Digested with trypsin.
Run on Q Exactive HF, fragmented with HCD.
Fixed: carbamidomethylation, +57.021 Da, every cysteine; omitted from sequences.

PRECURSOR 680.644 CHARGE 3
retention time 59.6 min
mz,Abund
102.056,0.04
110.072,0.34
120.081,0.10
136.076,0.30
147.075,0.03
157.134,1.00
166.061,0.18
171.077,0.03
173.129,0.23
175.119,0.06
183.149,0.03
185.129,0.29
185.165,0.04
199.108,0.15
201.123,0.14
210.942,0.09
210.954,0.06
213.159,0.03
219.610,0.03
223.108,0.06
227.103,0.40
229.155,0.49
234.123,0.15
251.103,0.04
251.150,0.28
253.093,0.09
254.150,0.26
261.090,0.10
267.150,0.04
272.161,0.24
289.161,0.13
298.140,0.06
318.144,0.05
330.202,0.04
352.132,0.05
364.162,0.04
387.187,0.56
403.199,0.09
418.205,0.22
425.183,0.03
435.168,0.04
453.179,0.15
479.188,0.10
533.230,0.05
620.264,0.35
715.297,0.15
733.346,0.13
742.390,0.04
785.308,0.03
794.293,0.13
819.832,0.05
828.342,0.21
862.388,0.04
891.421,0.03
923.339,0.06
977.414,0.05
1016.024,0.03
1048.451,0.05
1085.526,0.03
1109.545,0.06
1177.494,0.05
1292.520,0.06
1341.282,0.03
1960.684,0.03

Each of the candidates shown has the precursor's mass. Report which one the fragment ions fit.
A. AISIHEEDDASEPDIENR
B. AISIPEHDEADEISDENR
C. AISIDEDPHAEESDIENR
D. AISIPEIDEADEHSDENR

B; AISIPEHDEADEISDENR.

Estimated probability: 0.99
Peaks accounted for: immonium E 102.056; immonium H 110.072; a2 157.134; internal IS-CO 173.129; y1 175.119; b2 185.129; internal PE-CO 199.108; internal IS 201.123; internal PE 227.103; internal HD 253.093; b3-H2O 254.150; b3 272.161; y2 289.161; internal PEH 364.162; y3 418.205; internal PEHD 479.188; y4 533.230; y5 620.264; y12++ 715.297; y6 733.346; y14-NH3++ 819.832; y14++ 828.342; y7 862.388; y8 977.414; y9 1048.451; y10 1177.494; y11 1292.520